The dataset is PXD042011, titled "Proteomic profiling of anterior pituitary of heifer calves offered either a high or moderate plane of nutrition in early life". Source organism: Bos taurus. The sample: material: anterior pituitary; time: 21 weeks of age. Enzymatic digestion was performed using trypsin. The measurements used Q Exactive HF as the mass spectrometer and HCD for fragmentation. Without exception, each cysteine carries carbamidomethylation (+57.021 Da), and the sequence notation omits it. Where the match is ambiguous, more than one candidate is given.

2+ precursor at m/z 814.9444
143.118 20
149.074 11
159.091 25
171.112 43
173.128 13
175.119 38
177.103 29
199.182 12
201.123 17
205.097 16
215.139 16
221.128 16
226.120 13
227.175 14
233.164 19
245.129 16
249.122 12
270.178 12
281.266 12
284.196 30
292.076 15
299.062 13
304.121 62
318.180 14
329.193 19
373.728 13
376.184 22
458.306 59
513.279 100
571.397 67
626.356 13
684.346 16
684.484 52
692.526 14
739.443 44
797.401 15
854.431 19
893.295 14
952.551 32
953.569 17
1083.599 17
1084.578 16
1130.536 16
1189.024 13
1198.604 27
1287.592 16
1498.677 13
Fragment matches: 175.12: y1, 329.19: y3, 513.28: y5, 626.36: y6, 739.44: y7, 952.55: y10, 1083.60: y11, 1198.60: y12, 171.11: b2, 284.20: b3, 143.12: a2, 270.18: internal GVL, 376.18: internal IFD
Call: AVIFDMGGVLLPSPGR, secure, 99%
PTMs: none; Calculated mass: 1627.8756 Da; Mass error: -0.8 ppm; Share of listed intensity explained: 37%; Protein: Acyl-CoA dehydrogenase family member 10 (LOC511425, A0AAA9TJ26); Species: Bos taurus; Measured neutral mass: 1627.874 Da; Residues the ladder does not order: A1-V2, G7-V9, P12-S13, P14-G15